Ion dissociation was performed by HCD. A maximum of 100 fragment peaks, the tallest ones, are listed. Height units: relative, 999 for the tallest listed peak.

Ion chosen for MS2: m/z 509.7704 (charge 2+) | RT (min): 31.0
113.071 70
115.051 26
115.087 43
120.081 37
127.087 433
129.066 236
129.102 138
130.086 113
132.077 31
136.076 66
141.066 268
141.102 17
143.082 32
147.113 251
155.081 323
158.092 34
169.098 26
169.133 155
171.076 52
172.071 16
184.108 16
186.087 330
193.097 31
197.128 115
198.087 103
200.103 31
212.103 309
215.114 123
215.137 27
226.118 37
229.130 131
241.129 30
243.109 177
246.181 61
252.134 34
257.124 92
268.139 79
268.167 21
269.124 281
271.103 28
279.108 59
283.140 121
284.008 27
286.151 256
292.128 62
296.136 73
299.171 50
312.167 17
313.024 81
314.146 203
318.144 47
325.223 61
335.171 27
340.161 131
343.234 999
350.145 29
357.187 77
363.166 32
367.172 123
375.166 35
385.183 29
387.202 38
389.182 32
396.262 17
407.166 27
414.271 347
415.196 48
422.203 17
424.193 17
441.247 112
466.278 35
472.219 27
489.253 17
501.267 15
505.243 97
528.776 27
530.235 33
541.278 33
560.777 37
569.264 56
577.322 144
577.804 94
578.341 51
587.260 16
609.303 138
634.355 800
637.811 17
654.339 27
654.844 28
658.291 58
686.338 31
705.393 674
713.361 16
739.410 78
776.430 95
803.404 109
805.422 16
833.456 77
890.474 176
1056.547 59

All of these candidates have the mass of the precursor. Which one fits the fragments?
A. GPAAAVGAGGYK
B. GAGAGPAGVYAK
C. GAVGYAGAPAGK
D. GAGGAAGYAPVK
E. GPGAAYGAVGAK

Answer: D, GAGGAAGYAPVK.

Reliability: 99%
Fragment matches:
- internal GG, 115.051
- internal AA-CO, 115.087
- b2, 129.066
- y1-H2O, 129.102
- y1-NH3, 130.086
- immonium Y, 136.076
- internal AP-CO, 141.102
- internal AA, 143.082
- y1, 147.113
- a3, 158.092
- internal AP, 169.098
- internal PV-CO, 169.133
- b3, 186.087
- internal PV, 197.128
- internal GAA, 200.103
- a4, 215.114
- b4, 243.109
- y2, 246.181
- internal AGGA, 257.124
- internal APV, 268.167
- a5, 286.151
- internal AGY, 292.128
- b5-H2O, 296.136
- b5, 314.146
- y3-H2O, 325.223
- y3, 343.234
- a6, 357.187
- internal AAGY, 363.166
- b6-H2O, 367.172
- b6, 385.183
- internal GYAP, 389.182
- y4-H2O, 396.262
- y4, 414.271
- b7-H2O, 424.193
- b8-H2O, 587.260
- y6, 634.355
- b9-H2O, 658.291
- y7, 705.393
- y8, 776.430
- y9, 833.456
- y10, 890.474